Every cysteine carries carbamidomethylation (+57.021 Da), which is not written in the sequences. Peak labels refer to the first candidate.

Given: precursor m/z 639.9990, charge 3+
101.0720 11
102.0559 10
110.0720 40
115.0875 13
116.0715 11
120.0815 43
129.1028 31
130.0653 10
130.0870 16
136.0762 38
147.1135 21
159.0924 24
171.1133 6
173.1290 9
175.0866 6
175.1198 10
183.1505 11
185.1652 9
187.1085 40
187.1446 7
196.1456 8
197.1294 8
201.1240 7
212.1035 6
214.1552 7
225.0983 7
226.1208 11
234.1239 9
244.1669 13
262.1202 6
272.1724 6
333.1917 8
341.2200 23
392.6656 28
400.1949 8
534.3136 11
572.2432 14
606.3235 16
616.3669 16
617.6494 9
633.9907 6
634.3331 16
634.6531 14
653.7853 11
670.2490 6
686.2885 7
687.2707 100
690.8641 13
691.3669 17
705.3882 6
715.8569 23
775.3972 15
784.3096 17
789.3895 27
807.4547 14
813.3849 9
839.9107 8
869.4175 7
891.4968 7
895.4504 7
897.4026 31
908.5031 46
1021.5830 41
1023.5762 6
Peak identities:
147.1135 → y1 +K
244.1669 → y2 +P
341.2200 → y3 +P
171.1133 → y3²⁺
807.4547 → y6 +YRF
908.5031 → y7 +T
1021.5830 → y8 +L
616.3669 → y10²⁺ +PL
400.1949 → b3 +RQN[Deamidated]
572.2432 → b5 +GD
687.2707 → b6 +D
392.6656 → b7²⁺ +P
897.4026 → b8 +L
715.8569 → b12²⁺
789.3895 → b13²⁺ +F
129.1028 → y1-H2O
130.0870 → y1-NH3
670.2490 → b6-NH3
869.4175 → a8
633.9907 → parent-H2O³⁺
634.3331 → parent-NH3³⁺
101.0720 → Q immonium
120.0815 → F immonium
136.0762 → Y immonium
Candidate: RQN[Deamidated]GDDPLLTYRFPPK (85%); or RQ[Deamidated]NGDDPLLTYRFPPK (10%)
Elemental formula: C86H132N24O26
Species: Homo sapiens
Precursor neutral mass: 1916.975 Da
Residues whose order the peaks leave open: R1-N3, G4-D5, Y11-R12

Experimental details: Biological source: Homo sapiens. HLA class I complexes immunoaffinity purified from cells, peptides eluted; some samples SILAC labelled or SCX fractionated; LC-MS/MS on Q Exactive. Sample conditions: material: cells; extract: HLA class I bound peptides (immunoprecipitation); fraction: SCX fraction 3. Fragmentation = HCD.